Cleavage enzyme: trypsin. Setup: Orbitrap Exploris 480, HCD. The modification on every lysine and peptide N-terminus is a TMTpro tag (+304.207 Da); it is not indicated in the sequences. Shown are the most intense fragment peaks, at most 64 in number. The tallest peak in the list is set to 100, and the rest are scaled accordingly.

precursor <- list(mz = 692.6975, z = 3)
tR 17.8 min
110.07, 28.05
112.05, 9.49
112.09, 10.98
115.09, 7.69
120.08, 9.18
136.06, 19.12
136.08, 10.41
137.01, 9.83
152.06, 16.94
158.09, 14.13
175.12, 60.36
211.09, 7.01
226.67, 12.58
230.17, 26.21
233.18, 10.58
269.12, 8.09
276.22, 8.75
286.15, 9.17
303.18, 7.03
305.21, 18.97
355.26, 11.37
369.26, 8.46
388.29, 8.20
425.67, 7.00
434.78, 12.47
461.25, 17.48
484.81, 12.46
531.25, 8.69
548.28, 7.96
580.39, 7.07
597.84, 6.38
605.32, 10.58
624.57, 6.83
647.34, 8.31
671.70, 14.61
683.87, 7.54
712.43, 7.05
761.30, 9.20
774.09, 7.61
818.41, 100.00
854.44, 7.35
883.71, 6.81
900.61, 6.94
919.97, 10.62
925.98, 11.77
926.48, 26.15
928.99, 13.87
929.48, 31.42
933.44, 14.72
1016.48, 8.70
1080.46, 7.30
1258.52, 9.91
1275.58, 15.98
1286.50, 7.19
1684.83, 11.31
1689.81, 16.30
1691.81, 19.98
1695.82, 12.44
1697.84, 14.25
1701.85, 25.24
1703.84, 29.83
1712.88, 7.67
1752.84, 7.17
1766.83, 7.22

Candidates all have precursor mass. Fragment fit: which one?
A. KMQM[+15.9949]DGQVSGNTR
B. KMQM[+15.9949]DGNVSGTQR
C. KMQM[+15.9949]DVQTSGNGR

Choice B (KMQM[+15.9949]DGNVSGTQR). b and y ions matched in the spectrum: 6 for A, 9 for B and 6 for C.

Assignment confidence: very likely
Fragment matches: 175.12: y1, 303.18: y2, 461.25: y4, 548.28: y5, 647.34: y6, 818.41: y8, 933.44: y9, 369.26: b1^2+, 434.78: b2^2+, 158.09: y1-NH3, 286.15: y2-NH3, 531.25: y5-NH3, 1275.58: y12-CH4SO, 112.09: imm. R-NH3, 305.21: whole tag